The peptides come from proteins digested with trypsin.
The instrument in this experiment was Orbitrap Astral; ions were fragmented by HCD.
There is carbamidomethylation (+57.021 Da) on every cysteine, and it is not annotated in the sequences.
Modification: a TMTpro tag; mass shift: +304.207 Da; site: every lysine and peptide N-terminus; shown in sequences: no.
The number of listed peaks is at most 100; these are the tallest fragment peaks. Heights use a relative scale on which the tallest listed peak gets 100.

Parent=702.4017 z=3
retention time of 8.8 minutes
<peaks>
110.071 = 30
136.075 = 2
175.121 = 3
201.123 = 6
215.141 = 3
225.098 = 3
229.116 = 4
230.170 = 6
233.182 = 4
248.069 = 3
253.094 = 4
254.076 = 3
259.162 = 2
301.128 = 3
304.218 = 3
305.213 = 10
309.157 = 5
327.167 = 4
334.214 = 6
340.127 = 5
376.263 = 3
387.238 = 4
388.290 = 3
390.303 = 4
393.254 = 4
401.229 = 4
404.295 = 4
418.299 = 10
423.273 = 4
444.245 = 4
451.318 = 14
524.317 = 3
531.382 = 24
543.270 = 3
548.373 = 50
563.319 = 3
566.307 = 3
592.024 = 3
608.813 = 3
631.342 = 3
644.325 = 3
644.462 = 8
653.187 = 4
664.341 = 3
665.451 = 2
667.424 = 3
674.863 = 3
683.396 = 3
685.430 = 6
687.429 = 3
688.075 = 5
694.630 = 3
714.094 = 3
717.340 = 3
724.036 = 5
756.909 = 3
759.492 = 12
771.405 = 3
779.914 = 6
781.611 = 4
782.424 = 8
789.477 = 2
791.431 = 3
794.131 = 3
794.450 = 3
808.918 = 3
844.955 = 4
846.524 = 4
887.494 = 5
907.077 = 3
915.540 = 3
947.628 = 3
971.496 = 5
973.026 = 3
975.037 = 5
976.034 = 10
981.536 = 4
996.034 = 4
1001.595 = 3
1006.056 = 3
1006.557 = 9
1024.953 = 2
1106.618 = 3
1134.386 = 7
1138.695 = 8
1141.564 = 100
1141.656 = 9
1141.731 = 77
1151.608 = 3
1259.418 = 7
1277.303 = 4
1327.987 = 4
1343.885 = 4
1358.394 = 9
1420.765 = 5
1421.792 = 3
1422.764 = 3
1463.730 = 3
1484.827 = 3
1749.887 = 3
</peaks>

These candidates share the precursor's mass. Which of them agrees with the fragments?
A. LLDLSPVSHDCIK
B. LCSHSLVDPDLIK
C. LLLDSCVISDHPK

LLLDSCVISDHPK, option C.

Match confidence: firm
Fragment ions:
548.373 y2
110.071 immonium H
531.382 b2
451.318 y1
759.492 b4
418.299 b1
305.213 intact tag
1006.557 b6
644.462 b3
685.430 y3
1420.765 b10
887.494 y5
340.127 SDH internal
444.245 y5++
390.303 a1
846.524 b5
667.424 y3-H2O